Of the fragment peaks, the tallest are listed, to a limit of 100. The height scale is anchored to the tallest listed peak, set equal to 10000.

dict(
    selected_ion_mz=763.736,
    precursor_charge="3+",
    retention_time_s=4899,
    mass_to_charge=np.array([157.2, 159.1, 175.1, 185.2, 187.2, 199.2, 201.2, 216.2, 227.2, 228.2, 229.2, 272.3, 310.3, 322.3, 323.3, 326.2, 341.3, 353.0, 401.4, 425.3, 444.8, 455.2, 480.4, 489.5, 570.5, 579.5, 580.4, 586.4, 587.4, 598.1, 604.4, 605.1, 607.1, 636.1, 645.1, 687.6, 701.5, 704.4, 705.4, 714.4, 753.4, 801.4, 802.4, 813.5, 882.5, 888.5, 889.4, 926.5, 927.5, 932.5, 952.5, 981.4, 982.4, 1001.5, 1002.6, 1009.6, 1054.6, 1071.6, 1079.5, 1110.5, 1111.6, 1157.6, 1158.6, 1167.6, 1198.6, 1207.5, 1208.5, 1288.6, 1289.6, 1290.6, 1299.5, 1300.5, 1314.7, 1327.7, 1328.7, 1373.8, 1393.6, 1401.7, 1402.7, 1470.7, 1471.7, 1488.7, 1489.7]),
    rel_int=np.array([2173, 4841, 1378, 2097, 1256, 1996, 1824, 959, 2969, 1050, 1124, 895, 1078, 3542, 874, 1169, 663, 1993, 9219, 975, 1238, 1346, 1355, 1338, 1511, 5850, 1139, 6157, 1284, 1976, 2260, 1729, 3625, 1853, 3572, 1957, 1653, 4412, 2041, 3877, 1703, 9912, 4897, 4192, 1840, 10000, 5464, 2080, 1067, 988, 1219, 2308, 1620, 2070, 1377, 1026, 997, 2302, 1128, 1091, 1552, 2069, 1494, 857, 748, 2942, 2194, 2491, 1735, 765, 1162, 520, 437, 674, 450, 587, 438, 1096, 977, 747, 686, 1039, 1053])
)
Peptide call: EKLRDLLSSDMISPPLGDFR
Probability: 90%
Runners-up: none
Mods: none | Chemical formula: C100H165N27O32S | Theoretical neutral mass: 2288.1835 Da | Share of listed intensity explained: 51% | Bond coverage: 8 of 19 | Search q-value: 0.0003 | Protein's organism: Homo sapiens | Measured neutral mass: 2288.186 Da | Stretches of unproven order: E1-D10, L16-D18
Matched peaks: y1-H2O at 157.2, y1 at 175.1, y2 at 322.3, y7(2+) at 401.4, y8(2+) at 444.8, b10-H2O(2+) at 570.5, b10(2+) at 579.5, y5 at 607.1, b11-H2O(2+) at 636.1, b11(2+) at 645.1, b12(2+) at 701.5, y6 at 704.4, y6 isotope at 705.4, y7 at 801.4, y7 isotope at 802.4, y8 at 888.5, y8 isotope at 889.4, y9 at 1001.5, y9 isotope at 1002.6, b10 at 1157.6, b10 isotope at 1158.6, b11 at 1288.6, b11 isotope at 1289.6, a12 at 1373.8, b12 at 1401.7, b12 isotope at 1402.7, b13-H2O at 1470.7, b13-H2O isotope at 1471.7, b13 at 1488.7, b13 isotope at 1489.7

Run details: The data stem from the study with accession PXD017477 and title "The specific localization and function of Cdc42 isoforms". The sample was prepared from Homo sapiens. Protein digestion was performed with trypsin. Setup: Orbitrap Fusion, HCD. Fragment m/z values are accurate only to about 0.5.